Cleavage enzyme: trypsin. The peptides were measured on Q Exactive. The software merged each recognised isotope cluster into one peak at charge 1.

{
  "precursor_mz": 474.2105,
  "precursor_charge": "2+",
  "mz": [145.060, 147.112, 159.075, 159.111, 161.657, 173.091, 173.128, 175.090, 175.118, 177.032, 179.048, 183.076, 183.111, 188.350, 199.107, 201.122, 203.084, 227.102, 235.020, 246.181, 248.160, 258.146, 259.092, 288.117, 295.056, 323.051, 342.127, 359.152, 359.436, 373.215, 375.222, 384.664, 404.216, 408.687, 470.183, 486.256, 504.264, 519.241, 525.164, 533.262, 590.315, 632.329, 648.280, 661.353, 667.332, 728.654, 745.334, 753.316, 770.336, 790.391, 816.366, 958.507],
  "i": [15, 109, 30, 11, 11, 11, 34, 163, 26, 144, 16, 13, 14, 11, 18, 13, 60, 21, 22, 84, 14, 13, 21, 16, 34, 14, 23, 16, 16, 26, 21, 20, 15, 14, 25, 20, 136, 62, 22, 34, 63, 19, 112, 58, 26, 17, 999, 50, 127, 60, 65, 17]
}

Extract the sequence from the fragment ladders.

In neutral form, the 2+ precursor at m/z 474.2105 has a mass of 946.406 Da.

Reading from the C-terminal end, the y series starts at water plus a proton (19.018):
y1 147.112: +128.094 = K
y3 404.216: +257.104 = possibly A + W, or E + Q (order not shown)
y4 519.241: +115.025 = D
y5 648.280: +129.039 = E
y6 745.334: +97.054 = P
y7 816.366: +71.032 = A
The whole peptide (MH+) lies 131.05 above the last y ion, matching M

That gives MAPED<gap 257.104>K; these steps do not settle the rest.

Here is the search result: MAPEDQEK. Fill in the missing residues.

257.104 = QE (calculated 257.101)
Calculated mass 946.407 Da; observed 946.406 Da.

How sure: near certain
Interpreted peaks:
  147.11 y1
  175.09 a2
  199.11 internal PE-CO
  203.08 b2
  227.10 internal PE
  258.15 y2-H2O
  342.13 internal PED
  404.22 y3
  408.69 y7 2+
  470.18 internal PEDQ
  519.24 y4
  648.28 y5
  745.33 y6
  816.37 y7